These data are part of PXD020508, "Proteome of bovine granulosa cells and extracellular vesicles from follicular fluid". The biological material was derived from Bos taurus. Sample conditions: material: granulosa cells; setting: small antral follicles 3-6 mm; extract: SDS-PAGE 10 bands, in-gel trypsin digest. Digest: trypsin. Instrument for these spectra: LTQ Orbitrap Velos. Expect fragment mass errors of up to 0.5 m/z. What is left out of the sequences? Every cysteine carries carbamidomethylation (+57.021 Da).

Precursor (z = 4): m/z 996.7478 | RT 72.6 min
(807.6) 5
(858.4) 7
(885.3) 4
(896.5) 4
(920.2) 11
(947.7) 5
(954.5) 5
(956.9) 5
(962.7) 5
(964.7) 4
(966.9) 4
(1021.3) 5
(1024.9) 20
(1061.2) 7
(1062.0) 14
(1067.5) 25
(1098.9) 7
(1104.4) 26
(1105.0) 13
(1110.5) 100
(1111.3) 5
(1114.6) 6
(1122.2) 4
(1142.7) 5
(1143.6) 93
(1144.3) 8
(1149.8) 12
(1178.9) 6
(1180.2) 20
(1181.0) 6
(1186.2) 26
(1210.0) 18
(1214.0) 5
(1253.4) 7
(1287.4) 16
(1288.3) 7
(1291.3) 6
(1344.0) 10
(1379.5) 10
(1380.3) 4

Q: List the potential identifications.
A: IDEAQVEQDAQALFQAGELKWGTDEEKFITIFGTR
Confidence: near certain

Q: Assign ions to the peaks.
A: 954.5 y8, 1021.3 y17++, 1149.8 y20++, 1287.4 y22++, 1344.0 y23++, 1379.5 y24++, 920.2 y24+++, 1024.9 y27+++, 1067.5 y28+++, 1110.5 y29+++, 1143.6 y30+++, 1210.0 y32+++, 1105.0 y19-H2O++, 1186.2 b21++ or y31+++